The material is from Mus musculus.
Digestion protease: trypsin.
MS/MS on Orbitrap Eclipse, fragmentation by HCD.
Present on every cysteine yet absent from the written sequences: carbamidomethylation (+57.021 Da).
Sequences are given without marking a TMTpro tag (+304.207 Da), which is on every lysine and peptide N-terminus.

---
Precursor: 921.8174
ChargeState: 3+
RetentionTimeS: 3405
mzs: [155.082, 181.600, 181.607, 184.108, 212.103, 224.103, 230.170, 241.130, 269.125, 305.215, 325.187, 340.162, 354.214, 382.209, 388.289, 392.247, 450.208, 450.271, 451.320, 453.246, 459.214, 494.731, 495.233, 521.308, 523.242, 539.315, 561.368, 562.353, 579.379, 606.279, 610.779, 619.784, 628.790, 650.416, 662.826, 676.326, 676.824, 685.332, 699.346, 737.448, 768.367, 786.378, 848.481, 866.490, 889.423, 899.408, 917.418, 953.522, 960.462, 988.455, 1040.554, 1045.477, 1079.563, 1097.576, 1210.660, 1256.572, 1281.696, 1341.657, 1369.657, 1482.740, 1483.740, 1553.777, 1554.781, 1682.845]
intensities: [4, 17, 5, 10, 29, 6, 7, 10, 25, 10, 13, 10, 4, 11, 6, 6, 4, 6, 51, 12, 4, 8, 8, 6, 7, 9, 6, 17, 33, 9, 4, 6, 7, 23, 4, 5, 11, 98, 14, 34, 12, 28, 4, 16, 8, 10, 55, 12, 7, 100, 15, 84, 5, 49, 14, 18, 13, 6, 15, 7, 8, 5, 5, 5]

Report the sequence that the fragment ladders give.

The precursor appears at m/z 921.8174 with charge 3+; its neutral mass is 2762.430 Da.

y series | from C-terminus | start H2O + H+ (19.018):
y1 451.320: +432.302 = K(+304.21)
y2 579.379: +128.059 = Q
y3 650.416: +71.037 = A
y4 737.448: +87.032 = S
y5 866.490: +129.042 = E
y6 953.522: +87.032 = S
y7 1040.554: +87.032 = S
y8 1097.576: +57.022 = G
y9 1210.660: +113.084 = L/I
y10 1281.696: +71.036 = A
The gap from the last y ion to the whole peptide (MH+) is 1481.74, which corresponds to a gap, not read here

b ions in order from the N-terminus, measured from a proton (1.007):
b1 392.247: +391.240 = S with the terminal +304.21
b2 539.315: +147.068 = F
b3 699.346: +160.031 = C(+57.02)
b4 786.378: +87.032 = S
b5 917.418: +131.040 = M
b6 988.455: +71.037 = A
b7 1045.477: +57.022 = G
b9 1256.572: +211.095 = perhaps N + P (order unknown)
b10 1369.657: +113.085 = L/I
b11 1482.740: +113.083 = L/I
b12 1553.777: +71.037 = A

Combined: SFCSMAG[211.095]LLALGSSESAQK. These steps give only the mass of each gap. Leu and Ile weigh the same, so both are written L.

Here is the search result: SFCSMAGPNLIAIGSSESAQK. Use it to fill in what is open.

211.095 Da is PN, whose residues add up to 211.096.
Calculated mass 2762.423 Da; observed 2762.430 Da.

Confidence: 0.99
Marked peaks: int GP 155.082, int PN-CO 184.108, int PN 212.103, int GPN 269.125, cleaved tag 305.215, int PNL 325.187, int AGPN 340.162, int GPNL 382.209, b1 392.247, y1 451.320, b2-H2O 521.308, b2 539.315, y2-H2O 561.368, y2-NH3 562.353, y2 579.379, y3 650.416, b3 699.346, y4 737.448, b4-H2O 768.367, b4 786.378, y5-H2O 848.481, y5 866.490, a5 889.423, b5-H2O 899.408, b5 917.418, y6 953.522, a6 960.462, b6 988.455, y7 1040.554, b7 1045.477, y8-H2O 1079.563, y8 1097.576, y9 1210.660, b9 1256.572, y10 1281.696, a10 1341.657, b10 1369.657, b11 1482.740, b11 isotope 1483.740, b12 1553.777, b12 isotope 1554.781